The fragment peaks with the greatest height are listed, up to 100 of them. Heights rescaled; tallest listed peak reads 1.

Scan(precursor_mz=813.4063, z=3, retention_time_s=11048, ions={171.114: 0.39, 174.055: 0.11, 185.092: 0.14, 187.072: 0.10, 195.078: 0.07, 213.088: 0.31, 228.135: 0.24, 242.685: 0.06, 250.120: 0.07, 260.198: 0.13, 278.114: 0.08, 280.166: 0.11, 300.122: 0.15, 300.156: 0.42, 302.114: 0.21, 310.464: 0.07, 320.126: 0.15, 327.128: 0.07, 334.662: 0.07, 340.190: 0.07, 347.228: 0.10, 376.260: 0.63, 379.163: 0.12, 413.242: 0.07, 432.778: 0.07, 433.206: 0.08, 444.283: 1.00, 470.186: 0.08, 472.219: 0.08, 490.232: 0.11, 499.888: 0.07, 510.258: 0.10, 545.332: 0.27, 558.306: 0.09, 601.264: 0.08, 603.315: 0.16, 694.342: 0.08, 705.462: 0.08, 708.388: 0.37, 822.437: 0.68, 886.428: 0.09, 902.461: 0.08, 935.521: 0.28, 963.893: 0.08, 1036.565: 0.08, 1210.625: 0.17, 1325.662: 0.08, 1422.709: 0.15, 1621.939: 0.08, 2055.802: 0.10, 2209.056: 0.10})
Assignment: GLEW(+3.99)IGEINPDSSTINYTPSLK (0.90)
Calculated mass: 2437.2013 Da
Backbone bonds with an ion: 16 of 21
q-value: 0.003
Measured neutral mass: 2437.197 Da
Order not fixed by the main ion series: G1-L2, G6-I8, L21-K22
Peaks accounted for:
m/z 260.198: y2
m/z 347.228: y3
m/z 444.283: y4
m/z 545.332: y5
m/z 708.388: y6
m/z 822.437: y7
m/z 935.521: y8
m/z 1036.565: y9
m/z 1210.625: y11
m/z 1325.662: y12
m/z 1422.709: y13
m/z 171.114: b2
m/z 300.156: b3
m/z 490.232: b4
m/z 603.315: b5
m/z 902.461: b8
m/z 472.219: b4-H2O
m/z 185.092: int PS
m/z 187.072: int GE
m/z 213.088: int PD
m/z 228.135: int IN
m/z 250.120: int NY-CO
m/z 278.114: int NY
m/z 300.122: int PDS
m/z 302.114: int EW(+3.99)-H2O
m/z 320.126: int EW(+3.99)
m/z 379.163: int NYT
m/z 413.242: int IGEI
m/z 433.206: int LEW(+3.99)

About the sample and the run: Proteins were subjected to digestion with trypsin. The peptide ions were fragmented by HCD; the mass spectrometer was Q Exactive HF.